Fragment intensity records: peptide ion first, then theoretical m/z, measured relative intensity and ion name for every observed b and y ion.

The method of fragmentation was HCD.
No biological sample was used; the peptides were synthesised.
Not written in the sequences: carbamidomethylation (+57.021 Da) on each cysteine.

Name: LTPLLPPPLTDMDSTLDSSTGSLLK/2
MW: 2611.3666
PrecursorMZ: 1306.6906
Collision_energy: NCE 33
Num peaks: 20
147.113 26 y1
215.139 18 b2
260.197 30 y2
312.192 59 b3
425.276 65 b4
517.334 12 y5
538.360 20 b5
705.414 11 y7
792.446 38 y8
907.473 17 y9
940.961 10 y18++
989.488 100 y19++
1038.014 69 y20++
1121.605 13 y11
1208.637 30 y12
1323.664 23 y13
1454.704 23 y14
1670.779 17 y16
1880.916 30 y18
1977.969 21 y19

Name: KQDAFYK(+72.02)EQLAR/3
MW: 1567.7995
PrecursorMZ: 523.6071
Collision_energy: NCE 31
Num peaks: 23
175.119 32 y1
244.153 1 y4++
246.156 24 y2
257.161 4 b2
308.674 1 y5++
359.240 25 y3
372.188 6 b3
377.182 1 b6++
408.732 8 y6++
443.225 12 b4
477.240 1 b7++
487.299 52 y4
490.264 7 y7++
563.798 1 y8++
590.293 33 b5
599.317 12 y9++
616.341 100 y5
753.357 21 b6
816.457 30 y6
953.473 7 b7
979.521 5 y7
1082.515 3 b8
1210.574 1 b9

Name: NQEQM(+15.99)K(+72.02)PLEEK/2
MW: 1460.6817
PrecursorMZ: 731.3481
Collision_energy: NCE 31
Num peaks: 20
147.113 39 y1
243.109 64 b2
276.155 48 y2
372.151 13 b3
405.198 27 y3
424.184 3 b6++
481.747 2 y7++
500.210 6 b4
518.282 5 y4
610.297 3 y9++
615.335 100 y5
647.245 5 b5
674.327 1 y10++
815.451 43 y6
847.361 1 b6
962.486 17 y7
1057.498 1 b8
1090.545 15 y8
1186.541 1 b9
1219.588 21 y9

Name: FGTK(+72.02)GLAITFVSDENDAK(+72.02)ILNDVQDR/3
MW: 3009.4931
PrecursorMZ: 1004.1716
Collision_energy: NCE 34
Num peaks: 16
175.119 78 y1
290.146 13 y2
418.204 25 y3
506.261 6 b4
517.273 39 y4
632.300 23 y5
676.366 6 b6
746.343 59 y6
747.404 9 b7
859.427 100 y7
961.535 5 b9
972.511 77 y8
1172.627 28 y9
1243.664 14 y10
1358.691 16 y11
1472.734 9 y12

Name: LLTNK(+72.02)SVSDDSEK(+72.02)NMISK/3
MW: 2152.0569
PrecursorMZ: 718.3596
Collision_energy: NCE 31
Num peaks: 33
147.113 70 y1
227.175 35 b2
234.145 100 y2
321.695 20 b5++
328.223 5 b3
347.229 26 y3
396.718 27 y6++
461.239 13 y7++
478.269 35 y4
562.269 5 y9++
592.312 36 y5
619.782 1 y10++
642.382 17 b5
663.298 4 y11++
681.325 17 b12++
729.414 13 b6
792.428 59 y6
828.483 13 b7
838.405 3 b14++
903.925 9 b15++
915.515 7 b8
921.471 16 y7
1008.503 10 y8
1020.494 2 y17++
1030.542 2 b9
1123.530 17 y9
1145.568 9 b10
1232.600 2 b11
1238.557 17 y10
1325.589 5 y11
1361.643 6 b12
1424.657 4 y12
1675.802 1 b14

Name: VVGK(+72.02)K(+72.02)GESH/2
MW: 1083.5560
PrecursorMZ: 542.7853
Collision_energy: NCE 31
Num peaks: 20
156.077 14 y1
199.144 36 b2
243.109 19 y2
256.166 3 b3
315.148 2 y5++
357.213 6 b6++
372.151 3 y3
415.206 7 y6++
429.173 33 y4
443.717 15 y7++
456.282 4 b4
465.251 1 b8++
493.251 23 y8++
629.289 41 y5
656.398 2 b5
713.419 1 b6
829.405 8 y6
886.427 100 y7
929.494 1 b8
985.495 10 y8

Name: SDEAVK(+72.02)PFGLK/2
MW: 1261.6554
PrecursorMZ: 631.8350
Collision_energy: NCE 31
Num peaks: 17
147.113 20 y1
203.066 75 b2
260.197 2 y2
281.173 1 y5++
317.218 14 y3
332.109 34 b3
381.231 3 y6++
403.146 37 b4
430.766 1 y7++
464.287 11 y4
502.214 4 b5
530.805 1 y9++
561.340 100 y5
761.456 71 y6
860.524 34 y7
931.561 26 y8
1060.604 6 y9

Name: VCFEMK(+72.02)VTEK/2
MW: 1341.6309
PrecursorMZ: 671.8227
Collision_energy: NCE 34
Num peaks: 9
147.113 21 y1
276.155 9 y2
377.203 47 y3
476.271 32 y4
542.273 4 y8++
676.388 36 y5
807.428 53 y6
936.471 62 y7
1083.539 100 y8

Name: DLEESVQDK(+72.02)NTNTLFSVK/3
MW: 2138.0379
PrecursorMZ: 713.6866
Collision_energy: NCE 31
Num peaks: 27
147.113 100 y1
229.118 99 b2
246.181 14 y2
297.186 5 y5++
333.213 70 y3
358.161 37 b3
480.282 47 y4
487.203 15 b4
512.277 5 y9++
574.235 13 b5
593.366 21 y5
669.849 3 y11++
673.304 12 b6
694.413 30 y6
733.878 8 y12++
801.362 5 b7
808.456 41 y7
826.928 6 y14++
891.449 1 y15++
909.504 51 y8
916.389 3 b8
996.973 4 b17++
1023.547 42 y9
1223.663 5 y10
1331.596 3 b11
1338.690 16 y11
1466.749 7 y12

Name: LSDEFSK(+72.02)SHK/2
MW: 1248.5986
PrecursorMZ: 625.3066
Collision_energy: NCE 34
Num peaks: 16
147.113 100 y1
201.123 44 b2
284.172 24 y2
316.150 18 b3
371.204 31 y3
403.214 16 y6++
445.193 14 b4
552.254 31 b9++
568.765 30 y9++
571.320 15 y4
658.352 61 y5
805.420 49 y6
966.441 13 b8
1049.490 46 y8
1103.500 32 b9
1136.522 60 y9